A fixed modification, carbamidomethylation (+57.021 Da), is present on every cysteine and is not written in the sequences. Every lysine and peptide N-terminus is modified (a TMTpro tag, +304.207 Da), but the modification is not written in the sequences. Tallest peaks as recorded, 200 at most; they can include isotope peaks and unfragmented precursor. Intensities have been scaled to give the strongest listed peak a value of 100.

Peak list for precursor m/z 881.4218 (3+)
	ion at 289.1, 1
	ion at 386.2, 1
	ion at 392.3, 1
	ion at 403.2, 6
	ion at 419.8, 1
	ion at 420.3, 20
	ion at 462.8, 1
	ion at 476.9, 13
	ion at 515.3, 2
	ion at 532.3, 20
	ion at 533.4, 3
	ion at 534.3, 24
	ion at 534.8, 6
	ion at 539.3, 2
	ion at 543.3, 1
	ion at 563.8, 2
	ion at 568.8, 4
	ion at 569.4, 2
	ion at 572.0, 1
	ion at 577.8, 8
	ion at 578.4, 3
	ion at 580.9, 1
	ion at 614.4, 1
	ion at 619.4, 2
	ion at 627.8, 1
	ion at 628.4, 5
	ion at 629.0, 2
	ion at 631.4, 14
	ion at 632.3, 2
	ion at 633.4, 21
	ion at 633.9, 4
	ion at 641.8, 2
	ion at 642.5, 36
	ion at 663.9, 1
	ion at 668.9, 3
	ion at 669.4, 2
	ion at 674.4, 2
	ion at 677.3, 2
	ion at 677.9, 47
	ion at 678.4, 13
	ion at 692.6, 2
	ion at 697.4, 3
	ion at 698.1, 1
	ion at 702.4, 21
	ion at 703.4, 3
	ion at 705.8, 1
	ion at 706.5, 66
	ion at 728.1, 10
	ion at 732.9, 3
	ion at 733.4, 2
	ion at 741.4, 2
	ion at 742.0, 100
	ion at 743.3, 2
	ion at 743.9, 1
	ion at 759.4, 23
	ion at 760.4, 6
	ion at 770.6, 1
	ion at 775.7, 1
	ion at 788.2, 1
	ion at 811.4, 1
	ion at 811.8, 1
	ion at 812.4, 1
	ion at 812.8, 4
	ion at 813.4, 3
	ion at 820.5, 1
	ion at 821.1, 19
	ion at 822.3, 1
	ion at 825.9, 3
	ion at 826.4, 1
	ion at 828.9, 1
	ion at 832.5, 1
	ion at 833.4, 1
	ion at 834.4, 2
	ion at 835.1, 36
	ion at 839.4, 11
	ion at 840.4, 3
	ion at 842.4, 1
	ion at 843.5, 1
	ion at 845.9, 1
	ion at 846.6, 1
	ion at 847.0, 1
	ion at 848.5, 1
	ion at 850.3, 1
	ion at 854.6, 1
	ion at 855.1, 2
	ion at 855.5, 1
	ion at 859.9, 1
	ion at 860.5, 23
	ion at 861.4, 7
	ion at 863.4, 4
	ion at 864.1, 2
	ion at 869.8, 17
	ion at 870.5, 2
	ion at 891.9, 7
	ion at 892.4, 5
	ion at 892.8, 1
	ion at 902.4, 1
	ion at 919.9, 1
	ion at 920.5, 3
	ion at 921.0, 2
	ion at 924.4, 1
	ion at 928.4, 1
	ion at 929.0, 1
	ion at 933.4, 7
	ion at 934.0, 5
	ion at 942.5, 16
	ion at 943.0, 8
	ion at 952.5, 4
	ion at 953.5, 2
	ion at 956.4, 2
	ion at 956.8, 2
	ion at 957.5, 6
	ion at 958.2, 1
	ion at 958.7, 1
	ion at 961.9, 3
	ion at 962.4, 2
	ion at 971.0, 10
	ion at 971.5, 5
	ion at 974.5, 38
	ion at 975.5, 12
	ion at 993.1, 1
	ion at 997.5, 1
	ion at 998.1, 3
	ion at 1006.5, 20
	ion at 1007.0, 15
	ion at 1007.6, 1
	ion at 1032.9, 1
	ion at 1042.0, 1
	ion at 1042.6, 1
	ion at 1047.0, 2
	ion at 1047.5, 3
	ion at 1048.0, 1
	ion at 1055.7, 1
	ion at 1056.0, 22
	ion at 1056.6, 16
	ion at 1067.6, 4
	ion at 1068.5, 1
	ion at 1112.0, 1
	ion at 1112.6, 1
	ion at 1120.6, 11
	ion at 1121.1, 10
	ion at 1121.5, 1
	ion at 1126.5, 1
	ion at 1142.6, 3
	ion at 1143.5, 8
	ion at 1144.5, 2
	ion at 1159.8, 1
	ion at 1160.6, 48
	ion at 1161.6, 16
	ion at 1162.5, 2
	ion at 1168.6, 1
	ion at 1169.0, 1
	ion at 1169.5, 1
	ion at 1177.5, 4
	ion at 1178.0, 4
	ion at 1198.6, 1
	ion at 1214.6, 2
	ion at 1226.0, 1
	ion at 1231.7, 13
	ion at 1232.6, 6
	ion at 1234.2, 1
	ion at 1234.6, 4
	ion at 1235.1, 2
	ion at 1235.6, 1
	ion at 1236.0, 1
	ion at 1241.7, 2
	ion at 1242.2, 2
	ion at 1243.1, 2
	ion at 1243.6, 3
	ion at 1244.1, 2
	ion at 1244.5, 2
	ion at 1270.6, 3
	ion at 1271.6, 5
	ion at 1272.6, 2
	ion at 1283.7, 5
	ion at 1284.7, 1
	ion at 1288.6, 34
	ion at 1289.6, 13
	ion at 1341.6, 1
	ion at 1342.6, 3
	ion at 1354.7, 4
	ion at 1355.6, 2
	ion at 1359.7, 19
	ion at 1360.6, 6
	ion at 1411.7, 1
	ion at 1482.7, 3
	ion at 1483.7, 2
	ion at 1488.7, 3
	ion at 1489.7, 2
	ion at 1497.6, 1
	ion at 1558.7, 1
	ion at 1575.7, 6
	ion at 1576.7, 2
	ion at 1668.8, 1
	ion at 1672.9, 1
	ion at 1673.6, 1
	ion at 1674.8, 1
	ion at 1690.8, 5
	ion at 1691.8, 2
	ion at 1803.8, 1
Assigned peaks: y3 +NNR = 403.2 | y4 +E = 532.3 | y5 +V = 631.4 | y7 +GA = 759.4 | y8 +T = 860.5 | y9 +N = 974.5 | y10 +W = 1160.6 | y11 +A = 1231.7 | y12 +G = 1288.6 | y13 +A = 1359.7 | y14 +E = 1488.7 | y15 +S = 1575.7 | y16 +D = 1690.8 | b2 +SF = 539.3 | b4 +YH = 839.4 | b4++ = 420.3 | b5 +I = 952.5 | b5++ = 476.9 | b6 +D = 1067.6 | b6++ = 534.3 | b7++ +S = 577.8 | b8 +E = 1283.7 | b8++ = 642.5 | b9 +A = 1354.7 | b9++ = 677.9 | b10++ +G = 706.5 | b11 +A = 1482.7 | b11++ = 742.0 | b12++ +W = 835.1 | b14++ +NT = 942.5 | b16++ +GA = 1006.5 | b17++ +V = 1056.0 | b18++ +E = 1120.6 | b19++ +N = 1177.5 | b20++ +N = 1234.6 | y9-NH3 = 957.5 | y10-H2O = 1142.6 | y10-NH3 = 1143.5 | y11-NH3 = 1214.6 | y12-H2O = 1270.6 | y12-NH3 = 1271.6 | y13-NH3 = 1342.6 | b8-H2O++ = 633.4 | b10-H2O++ = 697.4 | y6 or b3 = 702.4 | y18++ or b15++ = 971.0 | y4 isotope = 533.4 | y5 isotope = 632.3 | y7 isotope = 760.4 | b4 isotope = 840.4 | y8 isotope = 861.4 | b5 isotope = 953.5 | y9 isotope = 975.5 | b6 isotope = 1068.5 | y10-NH3 isotope = 1144.5 | y10 isotope = 1161.6 | y11 isotope = 1232.6 | y12-NH3 isotope = 1272.6 | b8 isotope = 1284.7 | y12 isotope = 1289.6 | b9 isotope = 1355.6 | y13 isotope = 1360.6 | b11 isotope = 1483.7 | y14 isotope = 1489.7 | y15 isotope = 1576.7 | y16 isotope = 1691.8
Match: SFYHIDSEAGAWNTGAVENNR
ID confidence: 99%
Lower-ranked matches: -
PTMs: only the fixed ones
Elemental formula: C109[13C]7H169N31[15N]2O38
Error: -1.7 ppm
Share of listed intensity explained: 73%
Cleavages seen: 17 of 20
From protein: Glutamine synthetase (KY5_2186, A0A291Q6Z0)
Location: 148-168
Protein's organism: Streptomyces formicae
Measured neutral mass: 2641.244 Da
Specificity: one end was not made by the enzyme
Order taken from the database: S1-F2, Y3-H4, G15-A16

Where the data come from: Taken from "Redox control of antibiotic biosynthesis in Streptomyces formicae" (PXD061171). Organism of origin: Streptomyces formicae. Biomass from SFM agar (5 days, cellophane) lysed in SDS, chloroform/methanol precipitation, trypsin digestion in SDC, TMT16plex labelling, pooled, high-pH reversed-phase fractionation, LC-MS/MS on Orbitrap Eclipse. The sample: material: whole-cell biomass; medium: SFM agar; time: 5 days growth. For digestion, trypsin was used. The instrument in this experiment was Orbitrap Eclipse; ions were fragmented by CID. Fragment masses are of low resolution, good to about 0.5 m/z.